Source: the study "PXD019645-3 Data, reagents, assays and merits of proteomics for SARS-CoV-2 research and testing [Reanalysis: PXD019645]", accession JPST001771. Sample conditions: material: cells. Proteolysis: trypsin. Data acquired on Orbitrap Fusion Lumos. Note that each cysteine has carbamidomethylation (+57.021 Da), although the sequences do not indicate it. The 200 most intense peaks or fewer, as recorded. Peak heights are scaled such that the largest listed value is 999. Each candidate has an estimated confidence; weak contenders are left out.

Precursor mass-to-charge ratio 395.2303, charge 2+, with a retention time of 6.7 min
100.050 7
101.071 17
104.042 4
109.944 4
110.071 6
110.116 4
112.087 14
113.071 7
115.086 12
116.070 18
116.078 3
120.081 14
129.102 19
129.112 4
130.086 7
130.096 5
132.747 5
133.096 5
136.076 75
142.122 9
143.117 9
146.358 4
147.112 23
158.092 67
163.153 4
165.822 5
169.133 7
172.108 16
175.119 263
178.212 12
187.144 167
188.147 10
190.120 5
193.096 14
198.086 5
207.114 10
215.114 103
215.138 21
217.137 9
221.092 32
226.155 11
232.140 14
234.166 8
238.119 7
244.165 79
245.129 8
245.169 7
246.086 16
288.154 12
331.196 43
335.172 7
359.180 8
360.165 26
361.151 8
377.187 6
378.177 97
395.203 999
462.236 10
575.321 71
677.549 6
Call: TILMSPK
P(correct): 0.98
Modified residues: none
Chemical formula: C35H64N8O10S
Calculated monoisotopic mass: 788.4466 Da
Precursor mass error: -0.7 ppm
Matched intensity: 19%
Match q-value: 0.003
Observed mass: 788.446 Da
Order not fixed by the main ion series: T1-I2
Peak annotations:
187.144: a2
244.165: y2
575.321: y5
331.196: y3
147.112: y1
215.138: b2
129.102: y1-H2O
226.155: y2-H2O
188.147: a2 13C
462.236: y4
245.169: y2 13C
130.086: y1-NH3